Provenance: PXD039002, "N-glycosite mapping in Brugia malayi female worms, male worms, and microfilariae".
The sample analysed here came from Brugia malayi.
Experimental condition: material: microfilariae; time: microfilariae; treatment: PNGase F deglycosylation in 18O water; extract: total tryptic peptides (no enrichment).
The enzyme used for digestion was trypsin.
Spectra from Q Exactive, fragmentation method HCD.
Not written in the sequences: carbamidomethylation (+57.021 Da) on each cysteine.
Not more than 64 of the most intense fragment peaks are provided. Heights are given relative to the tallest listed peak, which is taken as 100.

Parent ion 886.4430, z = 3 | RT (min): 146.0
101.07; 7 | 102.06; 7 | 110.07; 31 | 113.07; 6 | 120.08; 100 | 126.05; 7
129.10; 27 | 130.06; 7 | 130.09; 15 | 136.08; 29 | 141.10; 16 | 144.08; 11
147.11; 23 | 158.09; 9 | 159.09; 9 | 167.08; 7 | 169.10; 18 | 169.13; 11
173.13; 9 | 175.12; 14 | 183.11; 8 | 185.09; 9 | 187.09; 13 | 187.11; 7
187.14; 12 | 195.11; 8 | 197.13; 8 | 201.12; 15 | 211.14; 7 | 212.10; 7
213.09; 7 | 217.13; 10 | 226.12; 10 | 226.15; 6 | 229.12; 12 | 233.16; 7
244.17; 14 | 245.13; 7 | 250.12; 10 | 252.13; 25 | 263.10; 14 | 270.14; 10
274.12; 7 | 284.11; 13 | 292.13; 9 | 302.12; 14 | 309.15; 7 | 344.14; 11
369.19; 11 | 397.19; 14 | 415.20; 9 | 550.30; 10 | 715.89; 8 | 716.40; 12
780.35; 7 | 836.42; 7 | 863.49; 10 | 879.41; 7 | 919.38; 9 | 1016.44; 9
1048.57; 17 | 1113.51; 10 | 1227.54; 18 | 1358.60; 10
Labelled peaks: y1 at 147.11 | y3^2 at 187.14 | y7 at 863.49 | y9 at 1048.57 | y13^2 at 715.89 | b2 at 212.10 | b3 at 309.15 | b11 at 1227.54 | y1-H2O at 129.10 | y1-NH3 at 130.09 | b3-NH3 at 292.13 | int(PAT-H2O) at 252.13 | int(PAT) at 270.14 | int(DLD) at 344.14 | imm(E) at 102.06 | imm(F) at 120.08
Assignment: NPPPPFEFDADPATINAFDLDLIK
Assignment confidence: 0.90
Mods: none
Molecular formula: C124H181N27O38
Theoretical neutral mass: 2656.3061 Da
Explained intensity: 37%
Backbone bonds with an ion: 7 of 23
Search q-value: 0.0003
Neutral mass: 2656.307 Da
Order taken from the database: N1-P2, P4-D11, P12-I15, N16-A17, F18-D21